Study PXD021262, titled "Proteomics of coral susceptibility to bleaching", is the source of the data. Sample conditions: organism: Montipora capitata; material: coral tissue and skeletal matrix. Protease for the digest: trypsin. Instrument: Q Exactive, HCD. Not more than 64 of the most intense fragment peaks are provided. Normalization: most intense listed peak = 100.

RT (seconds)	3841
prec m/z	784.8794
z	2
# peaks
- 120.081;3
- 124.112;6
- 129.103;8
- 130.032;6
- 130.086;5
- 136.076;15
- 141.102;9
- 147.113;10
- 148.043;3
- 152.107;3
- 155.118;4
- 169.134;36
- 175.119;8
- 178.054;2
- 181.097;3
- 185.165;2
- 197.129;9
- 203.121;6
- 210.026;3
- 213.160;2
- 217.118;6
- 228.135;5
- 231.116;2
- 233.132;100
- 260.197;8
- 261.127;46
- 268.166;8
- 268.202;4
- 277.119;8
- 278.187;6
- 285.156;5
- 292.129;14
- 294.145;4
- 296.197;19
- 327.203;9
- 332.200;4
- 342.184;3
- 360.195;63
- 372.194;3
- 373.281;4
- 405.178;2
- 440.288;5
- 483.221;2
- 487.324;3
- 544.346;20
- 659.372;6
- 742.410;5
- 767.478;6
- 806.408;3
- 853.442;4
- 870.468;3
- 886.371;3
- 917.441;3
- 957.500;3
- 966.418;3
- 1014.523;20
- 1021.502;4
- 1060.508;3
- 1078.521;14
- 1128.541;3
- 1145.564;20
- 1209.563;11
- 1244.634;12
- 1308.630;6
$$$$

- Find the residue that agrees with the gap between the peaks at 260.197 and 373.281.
  gap=113.084; residue=leucine or isoleucine (L/I); residue mass=113.084

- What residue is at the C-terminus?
  Lysine, K.

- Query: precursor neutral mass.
  Neutral mass = 2 × (m/z − 1.00728) = 1567.744 Da.

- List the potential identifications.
  M[+15.9949]IVMGSQM[+15.9949]DGNLLK [99%]

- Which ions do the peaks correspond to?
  [(129.103, "y1-H2O"), (130.086, "y1-NH3"), (147.113, "y1"), (185.165, "internal IV-CO"), (197.129, "b2-CH4SO"), (203.121, "internal VM-CO"), (213.160, "internal IV"), (228.135, "internal NL"), (231.116, "internal VM"), (233.132, "a2"), (260.197, "y2"), (261.127, "b2"), (285.156, "internal GNL"), (296.197, "b3-CH4SO"), (332.200, "a3"), (342.184, "b3-H2O"), (360.195, "b3"), (373.281, "y3"), (487.324, "y4"), (544.346, "y5"), (659.372, "y6"), (742.410, "y7-CH4SO"), (806.408, "y7"), (870.468, "y8-CH4SO"), (917.441, "y8-NH3"), (957.500, "y9-CH4SO"), (1014.523, "y10-CH4SO"), (1021.502, "y9"), (1060.508, "y10-H2O"), (1078.521, "y10"), (1145.564, "y11-CH4SO"), (1209.563, "y11"), (1244.634, "y12-CH4SO"), (1308.630, "y12")]